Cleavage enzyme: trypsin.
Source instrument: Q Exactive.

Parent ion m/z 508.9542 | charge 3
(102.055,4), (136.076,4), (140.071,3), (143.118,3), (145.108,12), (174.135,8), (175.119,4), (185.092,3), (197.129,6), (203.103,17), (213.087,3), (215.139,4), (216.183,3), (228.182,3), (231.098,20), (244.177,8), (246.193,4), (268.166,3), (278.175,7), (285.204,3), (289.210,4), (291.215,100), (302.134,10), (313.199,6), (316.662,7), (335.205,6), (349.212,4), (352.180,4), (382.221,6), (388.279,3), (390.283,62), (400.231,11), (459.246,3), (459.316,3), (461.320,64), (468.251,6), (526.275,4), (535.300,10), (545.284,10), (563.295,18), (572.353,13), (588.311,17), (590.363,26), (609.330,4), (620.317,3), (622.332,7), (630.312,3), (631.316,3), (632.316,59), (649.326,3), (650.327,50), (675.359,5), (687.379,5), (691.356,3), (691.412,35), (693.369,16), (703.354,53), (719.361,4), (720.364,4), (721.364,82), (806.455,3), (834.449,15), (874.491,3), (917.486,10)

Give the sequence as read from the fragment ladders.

The 3+ precursor ion, m/z 508.9542, has neutral mass 1523.841 Da.

With water plus a proton (19.018) as the starting point, the y ladder from the C-terminus reads:
y1 291.215: +272.197 = K(+144.10)
y2 390.283: +99.068 = V
y3 461.320: +71.037 = A
y4 590.363: +129.043 = E
y5 691.412: +101.049 = T
Gap between the last y ion and the whole peptide (MH+): 833.44 = a gap (residues unknown)

b-ion series, N-terminus onward, starting at 1.007 (a proton):
b2 313.199: +312.192 = possibly A + P, after taking off the terminal +144.10 (order not shown)
b3 400.231: +87.032 = S
b4 563.295: +163.064 = Y
b5 650.327: +87.032 = S
b6 721.364: +71.037 = A
b7 834.449: +113.085 = L/I

Putting the steps together: (312.192 Da)SYSALTEAVK[+144.1021]. This is not a full sequence. Mass does not tell L from I, so L stands for either.

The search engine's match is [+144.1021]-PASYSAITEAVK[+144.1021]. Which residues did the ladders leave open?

312.192 Da is [+144.1021]-PA, whose residues add up to 312.192.
Whole peptide: calculated 1523.844 Da, measured 1523.841.

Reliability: secure, 98%
Assigned peaks: 102.055 -> imm(E); 136.076 -> imm(Y); 145.108 -> whole tag; 197.129 -> internal IT-H2O; 203.103 -> internal TE-CO; 213.087 -> internal TE-H2O; 215.139 -> internal IT; 231.098 -> internal TE; 285.204 -> a2; 291.215 -> y1; 302.134 -> internal TEA; 313.199 -> b2; 382.221 -> b3-H2O; 390.283 -> y2; 400.231 -> b3; 461.320 -> y3; 535.300 -> a4; 545.284 -> b4-H2O; 563.295 -> b4; 572.353 -> y4-H2O; 590.363 -> y4; 622.332 -> a5; 632.316 -> b5-H2O; 650.327 -> b5; 691.412 -> y5; 693.369 -> a6; 703.354 -> b6-H2O; 721.364 -> b6; 806.455 -> a7; 834.449 -> b7; 917.486 -> b8-H2O